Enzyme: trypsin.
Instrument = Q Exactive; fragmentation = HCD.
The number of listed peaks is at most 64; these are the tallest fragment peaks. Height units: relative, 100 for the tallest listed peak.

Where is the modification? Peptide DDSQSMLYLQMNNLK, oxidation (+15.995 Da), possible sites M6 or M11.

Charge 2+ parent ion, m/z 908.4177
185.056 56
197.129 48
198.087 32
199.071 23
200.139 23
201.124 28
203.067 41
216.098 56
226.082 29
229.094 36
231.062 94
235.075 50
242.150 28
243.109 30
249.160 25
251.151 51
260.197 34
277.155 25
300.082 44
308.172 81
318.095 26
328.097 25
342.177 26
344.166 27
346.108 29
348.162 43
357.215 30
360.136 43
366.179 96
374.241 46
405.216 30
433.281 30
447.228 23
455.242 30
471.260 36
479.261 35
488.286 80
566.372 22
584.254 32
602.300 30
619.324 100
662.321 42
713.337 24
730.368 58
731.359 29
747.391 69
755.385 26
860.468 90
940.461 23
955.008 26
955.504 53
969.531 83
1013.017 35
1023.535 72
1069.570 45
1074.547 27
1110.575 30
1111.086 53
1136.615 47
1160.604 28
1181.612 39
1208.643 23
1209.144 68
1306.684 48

M6 bears the modification, and the peptide is DDSQSM[Oxidation]LYLQMNNLK. Looking at y5 at 619.324, y7 at 860.468 and y8 at 1023.535, the match is with M6, not with M11.

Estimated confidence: 0.99
Fragment matches: 203.067: a2, 231.062: b2, 260.197: y2, 300.082: b3-18, 318.095: b3, 342.177: internal NNL, 348.162: internal SM[Oxidation]L, 357.215: y3-17, 360.136: internal MNN, 374.241: y3, 405.216: internal YLQ, 471.260: y4-17, 488.286: y4, 602.300: y5-17, 619.324: y5, 747.391: y6, 860.468: y7, 1023.535: y8, 1136.615: y9, 1306.684: y11-64